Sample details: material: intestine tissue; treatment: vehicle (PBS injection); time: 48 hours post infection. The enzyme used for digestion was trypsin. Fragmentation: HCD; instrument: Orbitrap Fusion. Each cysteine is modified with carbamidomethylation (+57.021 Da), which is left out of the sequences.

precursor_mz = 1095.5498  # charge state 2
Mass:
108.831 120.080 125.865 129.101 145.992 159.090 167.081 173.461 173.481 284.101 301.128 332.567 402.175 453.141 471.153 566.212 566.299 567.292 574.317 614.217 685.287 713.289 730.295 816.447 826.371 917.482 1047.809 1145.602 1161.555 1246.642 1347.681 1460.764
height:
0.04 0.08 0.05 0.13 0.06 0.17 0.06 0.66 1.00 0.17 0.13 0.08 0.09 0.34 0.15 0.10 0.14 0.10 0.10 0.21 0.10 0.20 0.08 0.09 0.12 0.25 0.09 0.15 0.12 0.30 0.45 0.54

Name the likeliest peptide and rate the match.
- WNTDNVLTTEVTLEDQLAK (0.99)

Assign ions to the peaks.
129.101 (y1-H2O+) | 159.090 (imm. W) | 284.101 (b2-NH3+) | 301.128 (b2+) | 402.175 (b3+) | 574.317 (y5+) | 614.217 (b5-NH3+) | 713.289 (b6-NH3+) | 816.447 (y7+) | 826.371 (b7-NH3+) | 917.482 (y8+) | 1145.602 (y10+) | 1246.642 (y11+) | 1347.681 (y12+) | 1460.764 (y13+)

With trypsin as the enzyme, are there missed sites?
Missed sites: 0.

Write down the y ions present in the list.
y5, y7, y8, y10, y11, y12 and y13.

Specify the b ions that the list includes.
b2 and b3.